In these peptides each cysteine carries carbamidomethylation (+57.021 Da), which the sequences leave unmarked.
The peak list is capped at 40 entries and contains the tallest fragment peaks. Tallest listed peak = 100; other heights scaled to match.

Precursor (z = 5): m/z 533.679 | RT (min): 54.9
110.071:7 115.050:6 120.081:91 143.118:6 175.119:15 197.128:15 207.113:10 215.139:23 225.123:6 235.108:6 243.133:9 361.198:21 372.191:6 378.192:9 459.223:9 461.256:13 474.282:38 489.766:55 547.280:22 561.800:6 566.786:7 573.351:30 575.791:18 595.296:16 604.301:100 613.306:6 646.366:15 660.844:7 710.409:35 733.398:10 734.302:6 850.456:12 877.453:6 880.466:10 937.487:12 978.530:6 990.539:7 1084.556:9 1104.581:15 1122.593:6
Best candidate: ELFSPLHALNFGIGGDGTQHVLWR (confidence 0.90)
Modifications: none; Elemental formula: C123H182N34O33; Calculated mass: 2663.3609 Da; Matched intensity: 84%; Cleavages seen: 8 of 23; Source protein: Platelet-activating factor acetylhydrolase IB subunit alpha1 (PAFAH1B3, Q15102); Measured neutral mass: 2663.359 Da
Peaks accounted for:
110.071 7 H immonium
115.050 6 internal GG
120.081 91 F immonium
143.118 6 ?
175.119 15 y1
197.128 15 ?
207.113 10 internal FS-CO
215.139 23 a2
225.123 6 b2-H2O
235.108 6 internal FS
243.133 9 b2
361.198 21 y2
372.191 6 b3-H2O
378.192 9 ?
459.223 9 b4-H2O
461.256 13 y7-H2O^2
474.282 38 y3
489.766 55 y8-H2O^2
547.280 22 y9-H2O^2
561.800 6 b10^2
566.786 7 ?
573.351 30 y4
575.791 18 y10-H2O^2
595.296 16 ?
604.301 100 y11-H2O^2
613.306 6 y11^2
646.366 15 internal PLHALN
660.844 7 y12-H2O^2
710.409 35 y5
733.398 10 ?
734.302 6 ?
850.456 12 ?
877.453 6 b8-H2O
880.466 10 ?
937.487 12 ?
978.530 6 y8-H2O
990.539 7 b9-H2O
1084.556 9 ?
1104.581 15 b10-H2O
1122.593 6 b10

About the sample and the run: The sample was taken from Homo sapiens. Digestion protease: trypsin. Fragmented by HCD.